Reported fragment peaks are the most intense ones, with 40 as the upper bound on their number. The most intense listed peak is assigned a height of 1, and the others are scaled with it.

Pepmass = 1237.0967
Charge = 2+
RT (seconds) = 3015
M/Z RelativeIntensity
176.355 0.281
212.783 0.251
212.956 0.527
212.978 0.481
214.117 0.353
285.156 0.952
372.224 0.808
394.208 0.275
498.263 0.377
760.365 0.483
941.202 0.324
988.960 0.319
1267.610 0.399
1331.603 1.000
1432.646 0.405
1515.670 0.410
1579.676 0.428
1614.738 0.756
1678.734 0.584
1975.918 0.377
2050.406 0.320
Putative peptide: VNAVNPTVVM[+15.9949]TPM[+15.9949]GQAAWSDPQK
Est. probability: 90%
Competing matches: none in contention
Modified residues: oxidation on M10 and oxidation on M13
Chemical formula: C106H169N29O35S2
Calculated monoisotopic mass: 2472.1777 Da
Bond coverage: 9 of 22
Protein match: L-xylulose reductase (DCXR, Q1JP75)
Taxon: Bos taurus
Neutral mass: 2472.179 Da
Residues the ladder does not order: V1-N2, V4-N5, P6-V8, P12-A17, W18-D20, P21-K23
Peaks accounted for:
214.117	b2
285.156	b3
372.224	y3
498.263	b5
760.365	y6
1331.603	y12
1432.646	y13
1579.676	y14
1678.734	y15
1975.918	y18

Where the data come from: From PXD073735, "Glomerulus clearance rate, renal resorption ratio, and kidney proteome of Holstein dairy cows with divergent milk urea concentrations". Species of origin: Bos taurus. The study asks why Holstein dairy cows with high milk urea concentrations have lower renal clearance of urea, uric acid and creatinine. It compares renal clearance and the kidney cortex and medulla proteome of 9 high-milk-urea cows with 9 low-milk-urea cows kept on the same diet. Sample details: strain: German Holstein; material: kidney cortex and medulla; medium: total mixed ration, 15% crude protein. Digestion was done with trypsin. Instrument: Q Exactive HF.